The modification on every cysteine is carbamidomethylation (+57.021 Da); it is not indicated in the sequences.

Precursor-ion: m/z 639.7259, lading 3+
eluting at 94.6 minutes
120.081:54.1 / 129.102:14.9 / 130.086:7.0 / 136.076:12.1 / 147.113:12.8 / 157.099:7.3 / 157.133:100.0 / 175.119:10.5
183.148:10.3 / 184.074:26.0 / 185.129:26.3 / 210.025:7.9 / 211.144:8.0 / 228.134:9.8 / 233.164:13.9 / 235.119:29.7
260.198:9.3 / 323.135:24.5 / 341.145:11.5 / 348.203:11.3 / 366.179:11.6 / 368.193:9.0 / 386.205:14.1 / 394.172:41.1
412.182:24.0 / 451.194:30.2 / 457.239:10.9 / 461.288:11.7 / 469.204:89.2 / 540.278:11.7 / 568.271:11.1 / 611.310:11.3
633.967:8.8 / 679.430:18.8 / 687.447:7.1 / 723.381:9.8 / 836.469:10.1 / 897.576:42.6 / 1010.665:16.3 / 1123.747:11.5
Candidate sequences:
* AIFLDPHLLPILTNVLK: secure
Modified residues: none | Molecular formula: C93H153N21O22 | Theoretical neutral mass: 1916.1499 Da | Mass error: +3.1 ppm | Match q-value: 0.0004
Peak labels: {"imm(F)": 120.081, "y1-H2O": 129.102, "y1-NH3": 130.086, "y1": 147.113, "a2": 157.133, "b2": 185.129, "y2": 260.198, "internal-PHL": 348.203, "internal-PHLL": 461.288, "y12²⁺": 679.430, "y6": 687.447, "y8": 897.576, "y9": 1010.665, "y10": 1123.747}

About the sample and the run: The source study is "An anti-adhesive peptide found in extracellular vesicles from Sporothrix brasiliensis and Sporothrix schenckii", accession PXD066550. The sample is from Sporothrix sp. Protease: trypsin. Which instrument and fragmentation? Orbitrap Exploris 480 and HCD.